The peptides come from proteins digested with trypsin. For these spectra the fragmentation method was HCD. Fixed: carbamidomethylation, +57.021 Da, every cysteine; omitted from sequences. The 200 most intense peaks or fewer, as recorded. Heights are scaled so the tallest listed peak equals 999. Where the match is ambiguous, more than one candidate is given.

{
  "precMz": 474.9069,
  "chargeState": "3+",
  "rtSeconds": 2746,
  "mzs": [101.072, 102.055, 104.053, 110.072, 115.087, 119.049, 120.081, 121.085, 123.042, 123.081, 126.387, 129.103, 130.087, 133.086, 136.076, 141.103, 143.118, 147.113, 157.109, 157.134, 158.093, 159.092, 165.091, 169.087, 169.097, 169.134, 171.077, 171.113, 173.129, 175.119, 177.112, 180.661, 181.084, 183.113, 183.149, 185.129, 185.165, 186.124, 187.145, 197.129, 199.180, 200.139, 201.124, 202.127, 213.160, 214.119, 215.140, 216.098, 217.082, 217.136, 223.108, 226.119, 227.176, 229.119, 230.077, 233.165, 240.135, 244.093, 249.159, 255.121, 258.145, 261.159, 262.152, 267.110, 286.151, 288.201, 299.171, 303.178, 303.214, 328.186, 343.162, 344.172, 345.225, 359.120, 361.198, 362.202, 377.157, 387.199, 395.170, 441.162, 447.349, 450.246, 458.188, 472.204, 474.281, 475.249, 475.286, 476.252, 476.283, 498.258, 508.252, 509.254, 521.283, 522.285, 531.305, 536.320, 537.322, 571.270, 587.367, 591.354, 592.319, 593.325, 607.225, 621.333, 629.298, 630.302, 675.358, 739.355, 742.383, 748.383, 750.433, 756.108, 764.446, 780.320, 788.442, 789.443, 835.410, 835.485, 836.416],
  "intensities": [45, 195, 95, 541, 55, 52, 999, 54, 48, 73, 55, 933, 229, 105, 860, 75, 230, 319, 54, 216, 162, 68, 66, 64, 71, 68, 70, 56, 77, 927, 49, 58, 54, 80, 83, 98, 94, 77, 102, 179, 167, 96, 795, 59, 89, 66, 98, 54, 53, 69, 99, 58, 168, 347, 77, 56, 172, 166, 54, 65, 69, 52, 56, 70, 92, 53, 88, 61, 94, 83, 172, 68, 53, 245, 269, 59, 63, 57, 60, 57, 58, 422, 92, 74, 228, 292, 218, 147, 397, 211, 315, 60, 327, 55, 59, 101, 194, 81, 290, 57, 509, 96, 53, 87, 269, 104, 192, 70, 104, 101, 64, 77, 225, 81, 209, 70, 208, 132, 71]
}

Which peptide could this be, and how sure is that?
IDNEVLM(+15.99)AAFQR, probability 99%

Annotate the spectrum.
mz,ion
175.119,y1
303.178,y2
450.246,y3
521.283,y4
592.319,y5
739.355,y6
229.119,b2
343.162,b3
472.204,b4
571.270,b5
157.109,y1-H2O
158.093,y1-NH3
286.151,y2-NH3
675.358,y6-CH4SO
788.442,y7-CH4SO
835.410,y7-NH3
201.124,a2
359.120,internal DNE
458.188,internal DNEV
101.072,imm Q
102.055,imm E
104.053,imm M
120.081,imm F
121.085,imm F M+1
202.127,a2 M+1
522.285,y4 M+1
593.325,y5 M+1
789.443,y7-CH4SO M+1
836.416,y7-NH3 M+1

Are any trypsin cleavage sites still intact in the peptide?
Missed sites: 0.